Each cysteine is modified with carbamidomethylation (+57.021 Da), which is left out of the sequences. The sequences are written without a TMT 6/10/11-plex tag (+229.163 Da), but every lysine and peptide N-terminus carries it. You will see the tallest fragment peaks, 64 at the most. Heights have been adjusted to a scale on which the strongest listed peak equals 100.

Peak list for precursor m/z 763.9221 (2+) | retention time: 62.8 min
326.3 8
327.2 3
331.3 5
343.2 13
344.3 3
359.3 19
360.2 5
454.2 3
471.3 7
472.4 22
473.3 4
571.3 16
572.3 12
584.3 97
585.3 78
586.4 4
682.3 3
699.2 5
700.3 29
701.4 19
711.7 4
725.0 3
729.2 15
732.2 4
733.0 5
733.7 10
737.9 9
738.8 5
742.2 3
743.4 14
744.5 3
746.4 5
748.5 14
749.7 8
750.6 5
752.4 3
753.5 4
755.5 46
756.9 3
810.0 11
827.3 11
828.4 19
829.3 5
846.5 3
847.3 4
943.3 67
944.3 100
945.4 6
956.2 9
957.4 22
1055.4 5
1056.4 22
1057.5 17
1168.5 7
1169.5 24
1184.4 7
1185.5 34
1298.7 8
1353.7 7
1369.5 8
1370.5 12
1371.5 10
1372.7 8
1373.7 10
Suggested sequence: ELVEQDIQPAR, probability 99%
PTMs: only the fixed ones
Elemental formula: C63[13C]4H112N17[15N]O22
Theoretical neutral mass: 1525.8303 Da
Precursor neutral mass: 1525.830 Da
Order taken from the database: P9-R11
Peak identities:
331.3,a1
343.2,y3
359.3,b1
360.2,b1 13C
471.3,y4
472.4,b2
473.3,b2 13C
571.3,b3
584.3,y5
699.2,y6
700.3,b4
827.3,y7
828.4,b5
829.3,b5 13C
943.3,b6
956.2,y8
1055.4,y9
1056.4,b7
1057.5,b7 13C
1168.5,y10
1184.4,b8

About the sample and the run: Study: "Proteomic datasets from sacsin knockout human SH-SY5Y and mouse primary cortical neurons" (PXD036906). The sample analysed here came from Mus musculus. The sample was digested using trypsin. Fragmentation: CID. Fragment m/z values are accurate only to about 0.5.